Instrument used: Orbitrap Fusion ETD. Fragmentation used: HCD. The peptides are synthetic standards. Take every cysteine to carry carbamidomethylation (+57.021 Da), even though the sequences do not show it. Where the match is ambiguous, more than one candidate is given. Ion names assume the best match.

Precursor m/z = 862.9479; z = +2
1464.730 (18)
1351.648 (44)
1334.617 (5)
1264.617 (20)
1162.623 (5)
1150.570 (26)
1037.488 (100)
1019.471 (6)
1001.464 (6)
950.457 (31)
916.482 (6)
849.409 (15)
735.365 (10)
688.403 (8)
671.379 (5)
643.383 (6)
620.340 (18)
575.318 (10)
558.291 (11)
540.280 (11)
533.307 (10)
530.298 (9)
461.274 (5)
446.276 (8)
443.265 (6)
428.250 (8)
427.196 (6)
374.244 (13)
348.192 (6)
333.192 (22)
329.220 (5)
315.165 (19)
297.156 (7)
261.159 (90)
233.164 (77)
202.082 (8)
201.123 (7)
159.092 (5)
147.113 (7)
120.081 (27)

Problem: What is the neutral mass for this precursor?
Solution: Mass (neutral) 1723.881 Da, computed as (m/z − 1.00728) × 2.

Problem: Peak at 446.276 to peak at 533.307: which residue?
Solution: Peak-to-peak difference 87.031; matches serine (S), residue mass 87.032.

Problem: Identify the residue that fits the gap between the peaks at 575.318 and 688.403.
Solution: Delta = 113.085; match: leucine or isoleucine (L/I) (residue mass 113.084).

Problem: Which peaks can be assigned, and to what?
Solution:
147.113 y(1) +K
333.192 y(2) +W
446.276 y(3) +L
533.307 y(4) +S
620.340 y(5) +S
735.365 y(6) +D
849.409 y(7) +N
950.457 y(8) +T
1037.488 y(9) +S
1150.570 y(10) +L
1264.617 y(11) +N
1351.648 y(12) +S
1464.730 y(13) +L
261.159 b(2) +LF
374.244 b(3) +L
461.274 b(4) +S
575.318 b(5) +N
688.403 b(6) +L
1019.471 y(9)-H2O
1334.617 y(12)-NH3
443.265 b(4)-H2O
558.291 b(5)-NH3
671.379 b(6)-NH3
233.164 a(2)
201.123 internal-LS
202.082 internal-SN
297.156 internal-LSN-H2O
315.165 internal-LSN
348.192 internal-FLS
428.250 internal-LSNL
120.081 imm. F
159.092 imm. W

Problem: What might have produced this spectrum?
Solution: LFLSNLSTNDSSLWK [0.99]